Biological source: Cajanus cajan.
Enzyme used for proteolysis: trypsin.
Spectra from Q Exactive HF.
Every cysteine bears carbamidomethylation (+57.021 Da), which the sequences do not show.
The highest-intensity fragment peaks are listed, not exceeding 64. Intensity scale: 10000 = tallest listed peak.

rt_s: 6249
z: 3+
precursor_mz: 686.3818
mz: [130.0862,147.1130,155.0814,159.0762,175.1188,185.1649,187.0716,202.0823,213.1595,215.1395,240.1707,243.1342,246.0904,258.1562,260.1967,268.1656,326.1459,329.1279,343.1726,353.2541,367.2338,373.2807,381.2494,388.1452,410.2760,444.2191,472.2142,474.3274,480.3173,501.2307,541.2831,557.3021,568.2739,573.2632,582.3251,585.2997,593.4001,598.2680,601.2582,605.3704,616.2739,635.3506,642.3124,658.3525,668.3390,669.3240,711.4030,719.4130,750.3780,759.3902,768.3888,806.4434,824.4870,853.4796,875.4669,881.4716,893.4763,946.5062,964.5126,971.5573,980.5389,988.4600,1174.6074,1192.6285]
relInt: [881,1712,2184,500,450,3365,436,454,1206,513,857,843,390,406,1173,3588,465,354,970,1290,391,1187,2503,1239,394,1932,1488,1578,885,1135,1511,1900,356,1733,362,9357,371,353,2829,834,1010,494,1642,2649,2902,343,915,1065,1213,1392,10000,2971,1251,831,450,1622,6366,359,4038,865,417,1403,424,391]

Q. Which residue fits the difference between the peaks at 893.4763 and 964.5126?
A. The step is 71.0363; alanine (A) has residue mass 71.0371 and matches it.

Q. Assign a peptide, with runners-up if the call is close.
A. VLPGLLGGSADLASSNMTLLK (secure)

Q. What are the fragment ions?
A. y1 +K (147.11), y2 +L (260.20), y3 +L (373.28), y4 +T (474.33), y5 +M (605.37), y6 +N (719.41), y7 +S (806.44), y8 +S (893.48), y9 +A (964.51), y11 +DL (1192.63), b2 +VL (213.16), b4 +PG (367.23), b5 +L (480.32), b6 +L (593.40), b11 (980.54), y1-NH3 (130.09), y8-H2O (875.47), y9-H2O (946.51), y11-H2O (1174.61), a2 (185.16), internal-GGS (202.08), internal-LPG (268.17), internal-LPGL (381.25)

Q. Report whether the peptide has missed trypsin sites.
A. Missed sites: 0.

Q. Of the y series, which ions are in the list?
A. y1, y2, y3, y4, y5, y6, y7, y8, y9 and y11.

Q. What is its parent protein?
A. transketolase (KK1_031309, A0A151RWZ7), residues 451 to 471; number of other genes with the same peptide: 1.